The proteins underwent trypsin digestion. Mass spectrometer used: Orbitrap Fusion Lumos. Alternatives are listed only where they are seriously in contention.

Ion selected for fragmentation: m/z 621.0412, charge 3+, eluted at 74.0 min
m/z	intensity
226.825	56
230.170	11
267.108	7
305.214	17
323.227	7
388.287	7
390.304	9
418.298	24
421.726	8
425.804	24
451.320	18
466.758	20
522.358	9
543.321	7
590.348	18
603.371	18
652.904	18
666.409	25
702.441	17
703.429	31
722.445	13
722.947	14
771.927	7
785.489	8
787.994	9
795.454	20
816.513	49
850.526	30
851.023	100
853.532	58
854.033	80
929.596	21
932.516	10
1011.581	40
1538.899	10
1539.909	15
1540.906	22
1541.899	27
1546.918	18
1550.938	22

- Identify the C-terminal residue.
  Lysine, symbol K.

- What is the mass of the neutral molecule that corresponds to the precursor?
  1860.102 Da. Working: subtract the proton mass 1.00728 from the m/z, then multiply by 3.

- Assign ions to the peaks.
  y1 +K(+304.21) = 451.320, y2 +A = 522.358, y4 +GS = 666.409, y5 +E = 795.454, y6 +H = 932.516, y6^2 = 466.758, b1 +(+304.21)-L = 418.298, b3 +GD = 590.348, b4 +L = 703.429, b5 +L = 816.513, b6 +I = 929.596, a1 = 390.304, cleaved tag = 305.214

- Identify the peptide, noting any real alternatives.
  (+304.21)-LGDLLIHEGSAK(+304.21) - 0.99

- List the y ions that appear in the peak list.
  y1, y2, y4, y5 and y6.

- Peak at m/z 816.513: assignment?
  The ion at m/z 816.513 is b5, corresponding to the first 5 residues (LGDLL), charge 1+.

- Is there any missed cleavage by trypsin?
  No.

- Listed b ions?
  b1, b3, b4, b5 and b6.